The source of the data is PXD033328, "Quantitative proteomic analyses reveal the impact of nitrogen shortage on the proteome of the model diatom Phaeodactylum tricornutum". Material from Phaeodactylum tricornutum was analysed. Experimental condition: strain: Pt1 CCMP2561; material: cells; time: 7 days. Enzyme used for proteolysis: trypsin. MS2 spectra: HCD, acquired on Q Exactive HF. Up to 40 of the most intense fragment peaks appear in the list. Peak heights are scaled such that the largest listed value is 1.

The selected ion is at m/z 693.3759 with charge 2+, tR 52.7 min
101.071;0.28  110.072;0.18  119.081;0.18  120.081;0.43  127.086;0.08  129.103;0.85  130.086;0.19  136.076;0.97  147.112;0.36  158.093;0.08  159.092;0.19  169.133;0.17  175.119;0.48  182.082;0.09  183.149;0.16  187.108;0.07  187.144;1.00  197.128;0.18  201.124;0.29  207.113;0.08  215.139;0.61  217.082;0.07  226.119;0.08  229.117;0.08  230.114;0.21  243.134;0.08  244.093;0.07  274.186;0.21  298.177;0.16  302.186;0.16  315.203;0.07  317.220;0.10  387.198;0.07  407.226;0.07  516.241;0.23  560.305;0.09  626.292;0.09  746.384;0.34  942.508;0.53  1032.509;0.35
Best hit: TLTQPVWAGDVAK
Confidence in the match: 99%
Modified residues: none
Matched intensity: 56%
Bond coverage: 6 of 12
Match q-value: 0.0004
Organism: Phaeodactylum tricornutum
Peak assignments: 101.07 (Q immonium) | 129.10 (y1-H2O) | 130.09 (y1-NH3) | 147.11 (y1) | 159.09 (W immonium) | 187.14 (a2) | 197.13 (b2-H2O) | 201.12 (y2-NH3) | 215.14 (b2) | 226.12 (int. QP) | 230.11 (int. TQ) | 244.09 (int. AGD) | 298.18 (b3-H2O) | 317.22 (y3) | 560.31 (y6) | 626.29 (int. PVWAGD) | 746.38 (y7) | 942.51 (y9)